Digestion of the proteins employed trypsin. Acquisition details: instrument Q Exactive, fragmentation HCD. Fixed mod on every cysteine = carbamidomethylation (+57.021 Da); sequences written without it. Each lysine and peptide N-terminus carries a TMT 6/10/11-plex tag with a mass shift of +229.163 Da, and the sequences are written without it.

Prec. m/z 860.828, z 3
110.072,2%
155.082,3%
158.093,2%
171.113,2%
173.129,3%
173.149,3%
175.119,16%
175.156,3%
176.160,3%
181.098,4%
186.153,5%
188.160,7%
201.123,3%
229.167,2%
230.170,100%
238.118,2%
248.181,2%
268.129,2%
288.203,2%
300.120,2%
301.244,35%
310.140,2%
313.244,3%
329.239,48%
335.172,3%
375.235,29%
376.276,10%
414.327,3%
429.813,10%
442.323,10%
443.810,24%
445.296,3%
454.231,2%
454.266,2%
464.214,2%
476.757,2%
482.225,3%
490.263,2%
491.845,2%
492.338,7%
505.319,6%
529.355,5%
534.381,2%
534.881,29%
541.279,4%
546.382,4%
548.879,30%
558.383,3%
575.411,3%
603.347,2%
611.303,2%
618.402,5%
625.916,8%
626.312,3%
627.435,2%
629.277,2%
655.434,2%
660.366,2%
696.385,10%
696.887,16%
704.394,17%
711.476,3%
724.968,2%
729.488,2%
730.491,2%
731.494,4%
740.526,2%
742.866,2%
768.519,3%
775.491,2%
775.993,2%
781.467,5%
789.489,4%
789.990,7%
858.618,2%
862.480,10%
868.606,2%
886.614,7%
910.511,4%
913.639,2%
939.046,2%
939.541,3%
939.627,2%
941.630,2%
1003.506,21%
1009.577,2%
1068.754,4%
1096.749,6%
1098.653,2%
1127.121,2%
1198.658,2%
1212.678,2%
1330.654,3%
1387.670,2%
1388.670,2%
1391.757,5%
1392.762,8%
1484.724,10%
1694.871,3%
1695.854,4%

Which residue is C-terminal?
Arginine, i.e. R.

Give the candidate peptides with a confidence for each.
1. VISKPLPGPTEPSDTLDSIR [99%]

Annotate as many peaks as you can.
175.119 = y_1, 288.203 = y_2, 375.235 = y_3, 490.263 = y_4, 603.347 = y_5, 704.394 = y_6, 1003.506 = y_9, 1330.654 = y_12, 1387.670 = y_13, 1484.724 = y_14, 742.866 = y_14++, 1694.871 = y_16, 329.239 = b_1, 442.323 = b_2, 529.355 = b_3, 886.614 = b_4, 443.810 = b_4++, 492.338 = b_5++, 1096.749 = b_6, 548.879 = b_6++, 625.916 = b_8++, 724.968 = b_10++, 789.489 = b_11++, 939.046 = b_14++, 158.093 = y_1-NH3, 868.606 = b_4-H2O, 301.244 = a_1, 414.327 = a_2, 858.618 = a_4, 1068.754 = a_6, 155.082 = int PG, 173.129 = int IS-CO, 201.123 = int IS, 300.120 = int PSD, 445.296 = int SK, 482.225 = int PGPTE, 558.383 = int ISK, 629.277 = int PSDTLD, 655.434 = int ISKP, 230.170 = cleaved tag, 789.990 = b_11++ 13C, 1388.670 = y_13 13C
Apparently also in the isolation window: VPPSTVEYLEK/2 at m/z 860.50, with 376.276 = y_1, 505.319 = y_2, 618.402 = y_3, 781.467 = y_4, 910.511 = y_5, 939.541 = b_7, 1009.577 = y_6, 1391.757 = y_10